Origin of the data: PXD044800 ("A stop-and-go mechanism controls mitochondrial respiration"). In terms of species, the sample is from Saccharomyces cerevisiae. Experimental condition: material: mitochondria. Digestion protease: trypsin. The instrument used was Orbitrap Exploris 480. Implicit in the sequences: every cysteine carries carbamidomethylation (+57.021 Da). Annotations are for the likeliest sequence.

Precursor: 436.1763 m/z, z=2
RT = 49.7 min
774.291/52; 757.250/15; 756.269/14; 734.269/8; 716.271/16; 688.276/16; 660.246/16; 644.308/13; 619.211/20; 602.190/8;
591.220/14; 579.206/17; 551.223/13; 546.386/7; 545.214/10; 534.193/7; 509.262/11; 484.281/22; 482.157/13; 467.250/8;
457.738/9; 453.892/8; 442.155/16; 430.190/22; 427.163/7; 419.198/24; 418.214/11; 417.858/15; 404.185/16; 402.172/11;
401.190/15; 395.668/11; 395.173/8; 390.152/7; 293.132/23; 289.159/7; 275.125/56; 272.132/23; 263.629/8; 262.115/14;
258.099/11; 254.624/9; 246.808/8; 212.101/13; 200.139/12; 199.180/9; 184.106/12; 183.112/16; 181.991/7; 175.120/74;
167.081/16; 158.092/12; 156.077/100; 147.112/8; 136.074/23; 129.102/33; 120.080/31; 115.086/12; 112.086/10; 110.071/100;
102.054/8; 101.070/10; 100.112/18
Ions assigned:
110.071,H immonium
156.077,y1
184.106,a2
212.101,b2
275.125,y2-18
293.132,y2
390.152,int. DHH
427.163,precursor-18(2+)
430.190,y3
442.155,b4
482.157,int. NDDH
545.214,y4
579.206,b5
660.246,y5
688.276,a6
716.271,b6
756.269,y6-18
757.250,y6-17
774.291,y6
Putative peptide: PNDDHHH
Assignment confidence: 99%
Formula: C35H46N14O13 | Theoretical neutral mass: 870.3369 Da | Mass error: +1.3 ppm | Cleavages seen: 6 of 6 | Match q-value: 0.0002 | Taxon: Saccharomyces cerevisiae | Precursor neutral mass: 870.338 Da